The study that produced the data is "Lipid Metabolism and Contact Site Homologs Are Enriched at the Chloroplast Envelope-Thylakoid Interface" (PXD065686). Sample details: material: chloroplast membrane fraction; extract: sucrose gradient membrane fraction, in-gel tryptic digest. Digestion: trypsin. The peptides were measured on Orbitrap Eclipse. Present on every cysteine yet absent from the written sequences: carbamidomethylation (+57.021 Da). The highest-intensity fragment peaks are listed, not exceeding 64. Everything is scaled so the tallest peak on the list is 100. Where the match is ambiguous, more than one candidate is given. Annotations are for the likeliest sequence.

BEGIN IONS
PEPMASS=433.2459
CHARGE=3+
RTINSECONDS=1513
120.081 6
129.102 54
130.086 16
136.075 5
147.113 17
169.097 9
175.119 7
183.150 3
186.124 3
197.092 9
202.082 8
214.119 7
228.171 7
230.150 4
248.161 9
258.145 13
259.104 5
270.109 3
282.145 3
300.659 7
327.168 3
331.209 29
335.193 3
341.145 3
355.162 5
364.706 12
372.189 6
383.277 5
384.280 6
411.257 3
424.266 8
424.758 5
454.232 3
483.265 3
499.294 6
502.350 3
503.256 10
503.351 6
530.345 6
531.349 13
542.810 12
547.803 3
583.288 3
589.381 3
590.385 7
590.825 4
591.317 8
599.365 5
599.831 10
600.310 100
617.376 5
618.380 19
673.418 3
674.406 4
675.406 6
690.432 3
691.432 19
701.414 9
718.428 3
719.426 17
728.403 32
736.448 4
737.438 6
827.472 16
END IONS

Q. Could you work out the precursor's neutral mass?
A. It comes to 1296.716 Da, via (m/z − 1.00728) × 3.

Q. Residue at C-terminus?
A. It is arginine (R).

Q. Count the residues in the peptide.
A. The peptide is 13 residues long.

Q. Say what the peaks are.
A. 175.12 (y1 +R); 331.21 (y3 +VG); 503.26 (y5 +GD); 600.31 (y6 +P); 300.66 (y6++); 728.40 (y7 +K); 364.71 (y7++); 827.47 (y8 +V); 499.29 (y10++ +GL); 542.81 (y11++ +S); 599.83 (y12++ +N); 214.12 (b2 +VN); 583.29 (y6-NH3); 590.83 (y12-H2O++); 591.32 (y12-NH3++); 197.09 (b2-NH3); 341.15 (b4-NH3); 454.23 (b5-NH3); 186.12 (a2); 202.08 (internal NS); 228.17 (internal VK); 258.15 (internal SGL); 259.10 (internal NSG); 270.11 (internal PGD); 372.19 (internal NSGL)

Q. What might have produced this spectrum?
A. VNSGLVKPGDVGR (firm, 99%)
Likely co-fragmented peptide: RLLFSTK [z=2] - 147.11 (y1); 248.16 (y2); 335.19 (y3); 383.28 (b3); 530.35 (b4); 617.38 (b5); 718.43 (b6)